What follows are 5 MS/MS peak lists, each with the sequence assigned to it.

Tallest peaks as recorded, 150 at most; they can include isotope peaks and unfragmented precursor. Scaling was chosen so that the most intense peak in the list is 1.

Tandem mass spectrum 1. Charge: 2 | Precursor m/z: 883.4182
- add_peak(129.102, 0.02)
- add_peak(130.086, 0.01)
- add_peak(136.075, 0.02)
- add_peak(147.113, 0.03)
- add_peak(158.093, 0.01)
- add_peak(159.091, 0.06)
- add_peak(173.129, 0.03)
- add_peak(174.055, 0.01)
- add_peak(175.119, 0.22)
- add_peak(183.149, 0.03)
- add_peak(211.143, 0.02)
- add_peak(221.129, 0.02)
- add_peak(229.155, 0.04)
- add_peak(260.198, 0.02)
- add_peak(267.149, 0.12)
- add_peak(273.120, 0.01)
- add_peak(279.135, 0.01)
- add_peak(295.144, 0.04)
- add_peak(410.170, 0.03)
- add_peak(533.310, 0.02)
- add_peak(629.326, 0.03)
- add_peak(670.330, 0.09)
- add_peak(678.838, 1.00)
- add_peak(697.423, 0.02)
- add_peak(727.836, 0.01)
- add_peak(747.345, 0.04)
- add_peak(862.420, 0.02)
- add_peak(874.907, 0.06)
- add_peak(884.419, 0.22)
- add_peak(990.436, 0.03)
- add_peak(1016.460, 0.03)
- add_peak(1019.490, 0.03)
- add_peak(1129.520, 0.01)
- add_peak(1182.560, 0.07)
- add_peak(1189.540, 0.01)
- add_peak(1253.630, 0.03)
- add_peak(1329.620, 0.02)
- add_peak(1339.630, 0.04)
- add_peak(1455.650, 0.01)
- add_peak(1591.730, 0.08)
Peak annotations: y1 +R at 175.119; y5 at 747.345; y7 +NE at 990.436; y10 2+ +PLR at 678.838; b2 +FF at 295.144; b3 +D at 410.170; b8 at 1019.490; b9 +Y at 1182.560; b10 +F at 1329.620; b12 +FD at 1591.730; y1-NH3 at 158.093; y2-NH3 at 273.120; y8-NH3 at 1129.520; y10-NH3 at 1339.630; y10-NH3 2+ at 670.330; y11-NH3 2+ at 727.836; a2 at 267.149; prec-NH3 2+ at 874.907; int PL-CO at 183.149; int PL at 211.143; immonium Y at 136.075
Peptide call: FFDPLRNEYFFDR [very high]
Formula: C85H112N20O22 | Calculated monoisotopic mass: 1764.8260 Da | Share of listed intensity explained: 76% | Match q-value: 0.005 | Species: Mus musculus

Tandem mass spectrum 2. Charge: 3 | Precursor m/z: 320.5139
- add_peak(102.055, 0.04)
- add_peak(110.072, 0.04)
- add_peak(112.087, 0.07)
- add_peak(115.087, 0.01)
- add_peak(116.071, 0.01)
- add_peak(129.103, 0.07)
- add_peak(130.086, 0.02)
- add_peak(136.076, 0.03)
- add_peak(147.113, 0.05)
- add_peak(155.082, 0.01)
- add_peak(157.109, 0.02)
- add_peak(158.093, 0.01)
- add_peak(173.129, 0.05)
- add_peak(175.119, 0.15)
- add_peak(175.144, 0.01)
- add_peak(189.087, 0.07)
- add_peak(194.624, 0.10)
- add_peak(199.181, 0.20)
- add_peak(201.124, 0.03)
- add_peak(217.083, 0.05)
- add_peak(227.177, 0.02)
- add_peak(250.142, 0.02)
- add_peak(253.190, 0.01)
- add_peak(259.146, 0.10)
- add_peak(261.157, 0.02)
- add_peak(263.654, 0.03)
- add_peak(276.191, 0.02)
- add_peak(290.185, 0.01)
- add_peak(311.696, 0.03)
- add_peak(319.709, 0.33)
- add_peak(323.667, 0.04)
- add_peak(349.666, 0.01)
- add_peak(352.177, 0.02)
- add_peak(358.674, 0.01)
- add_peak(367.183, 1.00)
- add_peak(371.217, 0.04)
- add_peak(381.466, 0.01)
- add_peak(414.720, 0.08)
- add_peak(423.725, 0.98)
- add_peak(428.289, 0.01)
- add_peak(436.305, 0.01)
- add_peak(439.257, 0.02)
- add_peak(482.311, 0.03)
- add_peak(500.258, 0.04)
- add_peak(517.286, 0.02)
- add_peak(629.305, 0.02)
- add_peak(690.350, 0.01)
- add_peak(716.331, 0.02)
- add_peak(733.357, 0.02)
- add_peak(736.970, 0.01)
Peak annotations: y1 +R at 175.119; y3 2+ +GR at 194.624; y4 +E at 517.286; y4 2+ at 259.146; y5 2+ +E at 323.667; y6 +S at 733.357; y6 2+ at 367.183; y7 2+ +L at 423.725; b2 +IL at 227.177; y1-H2O at 157.109; y1-NH3 at 158.093; y3-NH3 at 371.217; y4-NH3 at 500.258; y4-H2O 2+ at 250.142; y6-NH3 at 716.331; y6-NH3 2+ at 358.674; y7-H2O 2+ at 414.720; a2 at 199.181; int LS-CO at 173.129; int SE-CO at 189.087; int LS at 201.124; int SE at 217.083; immonium E at 102.055; immonium R-NH3 at 112.087
Peptide call: ILSEEGRR [very high]
Formula: C39H70N14O14 | Calculated monoisotopic mass: 958.5196 Da | Share of listed intensity explained: 79% | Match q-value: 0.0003 | Species: Mus musculus

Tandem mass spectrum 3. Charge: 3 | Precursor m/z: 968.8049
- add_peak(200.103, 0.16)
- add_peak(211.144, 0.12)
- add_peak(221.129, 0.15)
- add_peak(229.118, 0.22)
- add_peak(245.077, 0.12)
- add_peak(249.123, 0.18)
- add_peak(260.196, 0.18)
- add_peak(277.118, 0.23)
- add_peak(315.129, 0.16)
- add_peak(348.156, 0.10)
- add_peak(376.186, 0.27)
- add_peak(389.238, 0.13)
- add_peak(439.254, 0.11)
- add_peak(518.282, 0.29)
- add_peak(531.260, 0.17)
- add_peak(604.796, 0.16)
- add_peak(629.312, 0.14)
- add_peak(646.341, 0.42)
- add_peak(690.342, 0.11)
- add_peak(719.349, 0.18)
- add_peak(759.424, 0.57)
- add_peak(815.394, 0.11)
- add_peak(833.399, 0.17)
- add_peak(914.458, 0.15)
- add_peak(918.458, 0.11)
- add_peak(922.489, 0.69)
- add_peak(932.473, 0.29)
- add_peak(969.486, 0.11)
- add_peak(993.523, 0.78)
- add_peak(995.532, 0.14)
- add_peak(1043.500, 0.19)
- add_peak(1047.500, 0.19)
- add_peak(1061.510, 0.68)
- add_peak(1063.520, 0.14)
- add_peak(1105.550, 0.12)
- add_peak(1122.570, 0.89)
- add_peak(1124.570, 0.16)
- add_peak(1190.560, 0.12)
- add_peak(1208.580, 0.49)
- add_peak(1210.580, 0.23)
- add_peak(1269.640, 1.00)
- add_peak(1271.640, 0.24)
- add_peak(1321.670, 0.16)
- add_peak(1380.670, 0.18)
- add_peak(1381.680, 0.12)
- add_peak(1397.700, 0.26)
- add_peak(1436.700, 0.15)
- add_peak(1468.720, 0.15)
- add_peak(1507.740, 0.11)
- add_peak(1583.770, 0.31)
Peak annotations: y2 +LK at 260.196; y3 +E at 389.238; y4 +E at 518.282; y5 +Q at 646.341; y6 +L at 759.424; y7 +Y at 922.489; y8 +A at 993.523; y9 +E at 1122.570; y10 +F at 1269.640; y11 +Q at 1397.700; y12 +A at 1468.720; y13 +D at 1583.770; b2 +ED at 245.077; b7 at 833.399; b8 +V at 932.473; b9 +E at 1061.510; b9 2+ at 531.260; b10 +F at 1208.580; b10 2+ at 604.796; b11 +I at 1321.670; b12 +D at 1436.700; b13 +A at 1507.740; y5-NH3 at 629.312; y9-NH3 at 1105.550; y11-NH3 at 1380.670; y11-H2O 2+ at 690.342; b7-H2O at 815.394; b8-H2O at 914.458; b9-H2O at 1043.500; b10-H2O at 1190.560; int AQ at 200.103; int PI at 211.144; int VE at 229.118; int EF-CO at 249.123; int EF at 277.118; int DAQ at 315.129; int FEA at 348.156; int VEF at 376.186; int PIVE at 439.254; y11-NH3 iso1 at 1381.680
Peptide call: EDSYKPIVEFIDAQFEAYLQEELK [high]
Formula: C134H198N28O44 | Calculated monoisotopic mass: 2903.4117 Da | Share of listed intensity explained: 87% | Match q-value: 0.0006 | Species: Mus musculus

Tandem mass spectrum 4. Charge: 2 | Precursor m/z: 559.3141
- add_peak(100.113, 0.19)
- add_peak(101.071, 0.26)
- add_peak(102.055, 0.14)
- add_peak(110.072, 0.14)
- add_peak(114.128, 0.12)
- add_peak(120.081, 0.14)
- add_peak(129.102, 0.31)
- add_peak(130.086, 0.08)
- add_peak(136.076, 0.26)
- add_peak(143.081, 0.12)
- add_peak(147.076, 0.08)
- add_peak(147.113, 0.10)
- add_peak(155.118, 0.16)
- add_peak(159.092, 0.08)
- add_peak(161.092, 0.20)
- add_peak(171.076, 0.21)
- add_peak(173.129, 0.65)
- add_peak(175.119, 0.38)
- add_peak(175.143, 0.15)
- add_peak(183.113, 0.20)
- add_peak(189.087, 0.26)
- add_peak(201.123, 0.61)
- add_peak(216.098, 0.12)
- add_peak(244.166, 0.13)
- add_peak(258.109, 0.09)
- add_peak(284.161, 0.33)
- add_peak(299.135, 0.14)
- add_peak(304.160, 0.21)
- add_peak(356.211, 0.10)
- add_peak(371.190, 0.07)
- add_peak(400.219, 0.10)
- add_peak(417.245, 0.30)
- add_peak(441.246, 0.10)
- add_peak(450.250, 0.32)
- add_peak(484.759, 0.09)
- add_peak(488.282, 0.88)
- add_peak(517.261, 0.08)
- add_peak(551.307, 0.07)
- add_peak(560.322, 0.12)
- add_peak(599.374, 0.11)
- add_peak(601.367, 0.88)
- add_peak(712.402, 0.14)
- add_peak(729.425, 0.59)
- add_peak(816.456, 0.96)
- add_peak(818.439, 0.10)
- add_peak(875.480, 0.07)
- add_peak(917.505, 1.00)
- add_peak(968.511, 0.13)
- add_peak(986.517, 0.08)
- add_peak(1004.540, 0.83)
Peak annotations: y1 +R at 175.119; y2 +E at 304.160; y3 +L at 417.245; y4 +A at 488.282; y5 +L at 601.367; y6 +Q at 729.425; y7 +S at 816.456; y8 +T at 917.505; y9 +S at 1004.540; b2 +LS at 201.123; b5 +TSQ at 517.261; y3-NH3 at 400.219; y6-NH3 at 712.402; y6-H2O 2+ at 356.211; y8-H2O 2+ at 450.250; y9-H2O at 986.517; b2-H2O at 183.113; b3-H2O at 284.161; b4-H2O at 371.190; a2 at 173.129; int ST-CO at 161.092; int ST-H2O at 171.076; int ST at 189.087; int SQ at 216.098; immonium Q at 101.071; immonium E at 102.055
Peptide call: LSTSQLALER [very high]
Formula: C47H84N14O17 | Calculated monoisotopic mass: 1116.6139 Da | Share of listed intensity explained: 76% | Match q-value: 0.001 | Species: Mus musculus

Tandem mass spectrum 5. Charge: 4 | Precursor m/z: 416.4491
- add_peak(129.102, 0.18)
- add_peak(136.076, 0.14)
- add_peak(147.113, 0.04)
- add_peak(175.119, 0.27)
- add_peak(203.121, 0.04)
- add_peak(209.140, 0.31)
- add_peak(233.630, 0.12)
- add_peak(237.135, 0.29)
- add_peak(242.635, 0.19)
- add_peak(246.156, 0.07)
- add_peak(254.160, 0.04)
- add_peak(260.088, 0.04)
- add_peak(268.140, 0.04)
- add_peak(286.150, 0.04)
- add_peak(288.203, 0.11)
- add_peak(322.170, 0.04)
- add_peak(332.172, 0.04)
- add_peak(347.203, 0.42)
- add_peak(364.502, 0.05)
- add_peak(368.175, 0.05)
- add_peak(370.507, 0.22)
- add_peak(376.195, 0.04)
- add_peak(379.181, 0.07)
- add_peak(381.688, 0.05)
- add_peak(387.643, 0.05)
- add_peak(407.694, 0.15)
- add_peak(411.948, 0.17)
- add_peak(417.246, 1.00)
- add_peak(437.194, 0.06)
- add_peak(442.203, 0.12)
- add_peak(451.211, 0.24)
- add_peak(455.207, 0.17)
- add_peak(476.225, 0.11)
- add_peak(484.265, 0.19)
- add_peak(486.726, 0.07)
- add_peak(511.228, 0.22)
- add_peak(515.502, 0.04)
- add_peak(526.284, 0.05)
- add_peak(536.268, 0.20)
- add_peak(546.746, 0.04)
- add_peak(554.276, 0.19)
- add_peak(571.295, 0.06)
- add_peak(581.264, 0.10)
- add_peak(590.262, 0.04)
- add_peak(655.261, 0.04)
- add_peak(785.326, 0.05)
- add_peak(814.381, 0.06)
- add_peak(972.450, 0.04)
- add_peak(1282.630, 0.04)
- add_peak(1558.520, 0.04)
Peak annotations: y1 +R at 175.119; y2 +A at 246.156; y3 +T at 347.203; y4 +H at 484.265; y4 2+ at 242.635; y5 +S at 571.295; y5 2+ at 286.150; y7 2+ +DA at 379.181; y8 +G at 814.381; y8 2+ at 407.694; y9 2+ +S at 451.211; y10 +A at 972.450; y10 2+ at 486.726; y11 3+ +H at 370.507; y14 3+ +MSV at 476.225; b2 +HV at 237.135; b3 +M at 368.175; b4 +S at 455.207; b5 +V at 554.276; b7 2+ +HA at 381.688; b10 2+ +SGD at 511.228; b11 2+ +A at 546.746; b12 2+ +S at 590.262; y4-H2O 2+ at 233.630; y9-H2O 2+ at 442.203; b4-H2O at 437.194; b5-H2O at 536.268; b12-H2O 2+ at 581.264; a2 at 209.140; a5 at 526.284; prec-H2O 4+ at 411.948; int SGD at 260.088
Peptide call: HVMSVHASGDASHTAR [very high]
Formula: C67H107N25O23S | Calculated monoisotopic mass: 1661.7692 Da | Share of listed intensity explained: 69% | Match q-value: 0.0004 | Species: Mus musculus

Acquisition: Material from Mus musculus was analysed. Proteolytic enzyme: trypsin. Instrument = Q Exactive.